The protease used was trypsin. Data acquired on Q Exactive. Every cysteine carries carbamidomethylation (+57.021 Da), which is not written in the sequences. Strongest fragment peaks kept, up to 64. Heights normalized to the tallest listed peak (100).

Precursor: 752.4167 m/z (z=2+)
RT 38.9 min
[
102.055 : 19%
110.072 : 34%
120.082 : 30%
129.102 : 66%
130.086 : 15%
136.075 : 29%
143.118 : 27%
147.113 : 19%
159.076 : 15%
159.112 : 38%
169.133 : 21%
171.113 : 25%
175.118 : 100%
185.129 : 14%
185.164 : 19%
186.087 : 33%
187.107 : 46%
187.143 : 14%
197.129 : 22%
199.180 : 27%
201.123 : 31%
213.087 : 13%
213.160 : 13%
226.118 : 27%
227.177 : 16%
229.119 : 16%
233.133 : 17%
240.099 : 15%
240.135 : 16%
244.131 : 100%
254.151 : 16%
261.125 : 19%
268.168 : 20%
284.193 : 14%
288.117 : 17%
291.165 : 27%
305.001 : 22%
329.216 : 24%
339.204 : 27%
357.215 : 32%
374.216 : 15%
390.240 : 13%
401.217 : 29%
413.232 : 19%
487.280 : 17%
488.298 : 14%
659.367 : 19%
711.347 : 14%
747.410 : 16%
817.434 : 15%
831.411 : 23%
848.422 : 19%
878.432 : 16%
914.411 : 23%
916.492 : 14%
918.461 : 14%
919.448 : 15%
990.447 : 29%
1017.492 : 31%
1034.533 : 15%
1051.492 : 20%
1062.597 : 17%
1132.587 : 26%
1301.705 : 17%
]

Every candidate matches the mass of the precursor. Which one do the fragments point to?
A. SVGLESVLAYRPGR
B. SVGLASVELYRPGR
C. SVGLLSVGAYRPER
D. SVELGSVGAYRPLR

SVGLLSVGAYRPER (C).

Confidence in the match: 0.99
Ion assignments:
244.131 → b3
175.118 → y1
187.107 → b2
159.112 → a2
357.215 → b4
1017.492 → y9-NH3
401.217 → y3
136.075 → Y immonium
226.118 → b3-H2O
339.204 → b4-H2O
329.216 → a4
831.411 → y7-NH3
659.367 → y12++
102.055 → E immonium
848.422 → y7
1034.533 → y9